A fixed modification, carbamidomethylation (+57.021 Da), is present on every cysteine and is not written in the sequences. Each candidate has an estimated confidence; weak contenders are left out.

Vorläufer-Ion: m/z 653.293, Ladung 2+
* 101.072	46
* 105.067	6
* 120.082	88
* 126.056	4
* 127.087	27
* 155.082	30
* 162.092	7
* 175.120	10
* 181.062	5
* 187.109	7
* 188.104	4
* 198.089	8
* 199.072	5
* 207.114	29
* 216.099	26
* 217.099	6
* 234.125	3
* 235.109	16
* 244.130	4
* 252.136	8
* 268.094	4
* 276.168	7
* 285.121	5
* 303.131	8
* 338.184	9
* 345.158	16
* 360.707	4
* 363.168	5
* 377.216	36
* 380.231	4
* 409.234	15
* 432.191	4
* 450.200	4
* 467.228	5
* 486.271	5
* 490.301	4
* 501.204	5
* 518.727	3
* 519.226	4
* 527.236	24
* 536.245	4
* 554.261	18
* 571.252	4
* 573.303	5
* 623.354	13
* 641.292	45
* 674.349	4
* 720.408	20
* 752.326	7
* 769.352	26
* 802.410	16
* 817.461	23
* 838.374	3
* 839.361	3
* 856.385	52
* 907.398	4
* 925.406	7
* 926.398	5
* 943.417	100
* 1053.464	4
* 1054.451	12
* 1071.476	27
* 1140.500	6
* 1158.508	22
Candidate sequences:
#1 FSQSSQSSQ(+0.98)RY (prob. 0.99)
Mods: deamidation on Q9; Calculated monoisotopic mass: 1304.5633 Da; Matched intensity: 69%; Cleavages seen: 9 of 10; Species: Homo sapiens; Precursor neutral mass: 1304.571 Da; Order taken from the database: R10-Y11
Fragment annotation: 101.07 immonium Q, 120.08 immonium F, 188.10 int(SQ-28), 198.09 int(SQ-18), 207.11 a2, 216.10 int(SQ), 217.10 b2-18, 235.11 b2, 285.12 int(SQS-18), 303.13 int(SQS), 338.18 y2, 345.16 b3-18, 363.17 b3, 432.19 b4-18, 450.20 b4, 467.23 y3, 519.23 b5-18, 527.24 y9-18^2, 536.25 y9^2, 554.26 y4, 641.29 y5, 752.33 b7, 769.35 y6, 838.37 y7-18, 839.36 b8, 856.39 y7, 925.41 y8-18, 926.40 y8-17, 943.42 y8, 1053.46 y9-18, 1054.45 y9-17, 1071.48 y9, 1140.50 y10-18, 1158.51 y10

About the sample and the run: Sample species: Homo sapiens. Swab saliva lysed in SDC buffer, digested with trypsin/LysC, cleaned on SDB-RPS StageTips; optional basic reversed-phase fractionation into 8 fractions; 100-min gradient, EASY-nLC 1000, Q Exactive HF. Recorded for this sample: material: saliva; clinical group: healthy; fraction: 5. Fragmentation was carried out by HCD.